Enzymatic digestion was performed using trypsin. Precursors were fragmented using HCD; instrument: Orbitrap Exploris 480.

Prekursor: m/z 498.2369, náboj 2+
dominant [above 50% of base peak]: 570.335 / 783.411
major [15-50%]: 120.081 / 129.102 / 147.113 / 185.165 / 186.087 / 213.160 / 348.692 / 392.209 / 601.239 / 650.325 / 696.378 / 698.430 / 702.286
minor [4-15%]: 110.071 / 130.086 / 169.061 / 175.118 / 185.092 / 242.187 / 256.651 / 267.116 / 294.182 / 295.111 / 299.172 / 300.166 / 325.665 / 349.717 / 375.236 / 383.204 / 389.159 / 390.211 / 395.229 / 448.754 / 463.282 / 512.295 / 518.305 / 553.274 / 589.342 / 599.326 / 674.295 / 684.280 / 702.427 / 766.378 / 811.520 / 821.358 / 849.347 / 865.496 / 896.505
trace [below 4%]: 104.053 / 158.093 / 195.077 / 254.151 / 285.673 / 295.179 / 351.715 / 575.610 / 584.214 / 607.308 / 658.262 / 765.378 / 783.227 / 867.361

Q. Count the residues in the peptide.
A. It contains 8 residues.

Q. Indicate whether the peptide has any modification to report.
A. No modifications to list.

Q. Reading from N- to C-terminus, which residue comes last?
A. Lysine, i.e. K.

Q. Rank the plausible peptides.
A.
  RCEPDTFK (99%)

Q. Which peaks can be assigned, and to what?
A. 147.113 [y_1], 294.182 [y_2], 395.229 [y_3], 607.308 [y_5], 389.159 [b_3], 601.239 [b_5], 702.286 [b_6], 849.347 [b_7], 129.102 [y_1-H2O], 130.086 [y_1-NH3], 821.358 [y_7-H2O], 584.214 [b_5-NH3], 684.280 [b_6-H2O], 674.295 [a_6], 120.081 [imm. F]
Probable co-eluting peptide: VISPSHSIR (2+, m/z 498.29): 175.118 [y_1], 213.160 [b_2], 375.236 [y_3], 512.295 [y_4], 599.326 [y_5], 696.378 [y_6], 783.411 [y_7]